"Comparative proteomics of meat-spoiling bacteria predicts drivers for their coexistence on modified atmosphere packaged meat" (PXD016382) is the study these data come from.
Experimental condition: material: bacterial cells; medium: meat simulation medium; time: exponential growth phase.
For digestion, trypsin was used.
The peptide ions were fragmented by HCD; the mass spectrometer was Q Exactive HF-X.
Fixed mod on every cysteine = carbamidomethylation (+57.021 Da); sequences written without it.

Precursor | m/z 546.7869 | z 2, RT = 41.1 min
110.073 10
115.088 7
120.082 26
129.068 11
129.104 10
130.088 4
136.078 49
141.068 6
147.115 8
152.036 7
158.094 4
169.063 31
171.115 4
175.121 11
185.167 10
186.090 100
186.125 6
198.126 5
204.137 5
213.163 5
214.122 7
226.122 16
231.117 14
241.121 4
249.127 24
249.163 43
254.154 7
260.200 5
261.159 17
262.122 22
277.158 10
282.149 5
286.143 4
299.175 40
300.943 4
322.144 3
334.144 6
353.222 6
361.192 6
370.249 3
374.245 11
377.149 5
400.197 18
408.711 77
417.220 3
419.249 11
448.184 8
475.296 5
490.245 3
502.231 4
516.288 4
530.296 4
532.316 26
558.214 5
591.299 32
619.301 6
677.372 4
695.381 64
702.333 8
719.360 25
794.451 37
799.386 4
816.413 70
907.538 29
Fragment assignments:
y1 +R 175.12
y3 +ML 419.25
y5 +GD 591.30
y6 +Q 719.36
y7 +P 816.41
y7^2 408.71
y8^2 +Y 490.25
b2 +IY 277.16
y1-NH3 158.09
y6-NH3 702.33
y7-NH3 799.39
y7-NH3^2 400.20
a2 249.16
imm. Y 136.08
Peptide candidates:
  IYPQGDMLR, secure, 99%
Modified residues: none | Molecular formula: C48H77N13O14S | Theoretical neutral mass: 1091.5434 Da | Precursor error: +14.5 ppm | Backbone bonds with an ion: 6 of 8 | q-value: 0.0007 | Residues the ladder does not order: G5-D6, M7-L8
Looks chimeric with: GQLVYGTLGGK/2 at m/z 546.81, with y1 147.12, b2 186.09, y2 204.14, y3 261.16, b3 299.18, y4 374.25, y5 475.30, y6 532.32, y7 695.38, y8 794.45, y9 907.54